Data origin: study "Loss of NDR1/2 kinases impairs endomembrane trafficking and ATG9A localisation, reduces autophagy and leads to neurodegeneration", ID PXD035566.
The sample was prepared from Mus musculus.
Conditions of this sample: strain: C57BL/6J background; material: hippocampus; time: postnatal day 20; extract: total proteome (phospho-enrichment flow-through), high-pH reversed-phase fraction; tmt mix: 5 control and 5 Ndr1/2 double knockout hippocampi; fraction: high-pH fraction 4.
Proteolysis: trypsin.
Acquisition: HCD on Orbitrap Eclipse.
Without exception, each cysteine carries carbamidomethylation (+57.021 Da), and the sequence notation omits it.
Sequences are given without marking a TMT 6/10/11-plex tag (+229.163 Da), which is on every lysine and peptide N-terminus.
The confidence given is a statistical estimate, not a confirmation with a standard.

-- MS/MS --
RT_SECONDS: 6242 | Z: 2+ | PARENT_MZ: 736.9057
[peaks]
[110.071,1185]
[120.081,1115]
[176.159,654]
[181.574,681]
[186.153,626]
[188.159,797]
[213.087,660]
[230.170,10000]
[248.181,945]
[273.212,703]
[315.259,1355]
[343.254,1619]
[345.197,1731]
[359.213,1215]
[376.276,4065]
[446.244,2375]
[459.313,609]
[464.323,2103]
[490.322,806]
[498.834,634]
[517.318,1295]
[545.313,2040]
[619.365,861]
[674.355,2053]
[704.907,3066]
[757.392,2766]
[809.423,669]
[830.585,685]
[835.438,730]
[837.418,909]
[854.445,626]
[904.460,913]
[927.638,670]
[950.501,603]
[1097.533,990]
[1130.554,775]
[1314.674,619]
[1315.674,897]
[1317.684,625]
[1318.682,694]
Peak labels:
mz,ion
376.276,y1 +K
854.445,y5
1130.554,y7 +FE
343.254,b1 +L
490.322,b2 +F
619.365,b3 +E
835.438,b5 +SE
1097.533,b7 +FD
837.418,y5-NH3
315.259,a1
120.081,imm. F
230.170,tag ion
Proposed peptide: LFESEFDK (0.99)
PTMs: only the fixed ones | Elemental formula: C63[13C]8H107N11[15N]2O20 | Explained intensity: 42% | Bonds covered: 5 of 7 | From protein: DmX-like protein 1 (Dmxl1, Q6PNC0) | Location: 1728-1735 | Observed mass: 1471.797 Da